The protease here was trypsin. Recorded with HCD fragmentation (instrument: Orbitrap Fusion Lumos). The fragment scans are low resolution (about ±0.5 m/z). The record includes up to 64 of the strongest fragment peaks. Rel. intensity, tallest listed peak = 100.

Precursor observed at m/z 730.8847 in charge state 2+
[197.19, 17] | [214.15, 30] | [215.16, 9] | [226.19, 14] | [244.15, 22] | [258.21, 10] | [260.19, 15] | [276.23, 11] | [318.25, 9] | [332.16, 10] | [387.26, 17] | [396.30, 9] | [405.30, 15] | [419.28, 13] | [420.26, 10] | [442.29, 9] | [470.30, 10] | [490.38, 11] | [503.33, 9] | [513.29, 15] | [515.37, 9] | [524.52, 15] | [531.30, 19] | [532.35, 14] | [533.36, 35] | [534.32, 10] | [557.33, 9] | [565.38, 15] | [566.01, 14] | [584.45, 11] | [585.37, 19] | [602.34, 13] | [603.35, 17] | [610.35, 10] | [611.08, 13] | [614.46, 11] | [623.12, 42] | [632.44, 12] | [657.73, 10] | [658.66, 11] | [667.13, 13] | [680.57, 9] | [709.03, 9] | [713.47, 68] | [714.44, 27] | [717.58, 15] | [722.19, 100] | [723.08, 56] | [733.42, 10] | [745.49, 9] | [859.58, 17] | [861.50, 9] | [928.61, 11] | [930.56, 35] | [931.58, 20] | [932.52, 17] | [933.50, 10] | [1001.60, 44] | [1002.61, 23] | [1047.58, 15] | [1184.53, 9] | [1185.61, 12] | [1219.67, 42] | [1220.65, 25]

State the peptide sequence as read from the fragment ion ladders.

Since the precursor at m/z 730.8847 has charge 2+, its neutral mass is 1459.755 Da.

The y-ion series, read from the C-terminus, with a start of 19.018 (water plus a proton):
y2 276.23: +257.21 = a gap that may be A + W, or E + K/Q, or R + T (this step gives no order)
y3 405.30: +129.07 = E
y4 533.36: +128.06 = K/Q
y5 632.44: +99.08 = V
y6 745.49: +113.05 = L/I
y7 859.58: +114.09 = N
y8 930.56: +70.98 = A
y9 1001.60: +71.04 = A
Gap between the last y ion and the whole peptide (MH+): 459.16 = an unread stretch

b series, N-terminal end first, starting from the mass of a proton (1.007):
b 332.16: +331.15 = an unread stretch
b 531.30: +199.14 = a gap that may be A + K/Q (this step gives no order)
b 602.34: +71.04 = A
b 928.61: +326.27 = maybe Y + Y
b 1185.61: +257.00 = a gap that may be A + W, or E + K/Q, or R + T (this step gives no order)
Final b -> MH+ less water: 257.14 = a gap that may be A + W, or E + K/Q, or R + T (this step gives no order)

Across the two ladders, b 332.16 to the complement of y 1001.60: 128.01 = K/Q

Together the steps give <331.15>(K/Q)AANLV(K/Q)E<257.21>, with each open stretch written as its mass. Each L may be isoleucine.

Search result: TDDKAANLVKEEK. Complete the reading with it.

331.15: TDD, 331.102 by calculation
257.21: EK, 257.138 by calculation
Its calculated mass is 1459.752 Da, and the precursor gives 1459.755.

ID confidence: 0.99
What each peak is: 276.23: y2 | 405.30: y3 | 533.36: y4 | 632.44: y5 | 745.49: y6 | 859.58: y7 | 930.56: y8 | 1001.60: y9 | 565.38: y10++ | 623.12: y11++ | 680.57: y12++ | 332.16: b3 | 531.30: b5 | 602.34: b6 | 928.61: b9 | 1185.61: b11 | 258.21: y2-H2O | 387.26: y3-H2O | 515.37: y4-H2O | 442.29: b4-H2O | 513.29: b5-H2O | 503.33: a5 | 722.19: prec-H2O++ | 534.32: y4 iso1 | 931.58: y8 iso1 | 1002.61: y9 iso1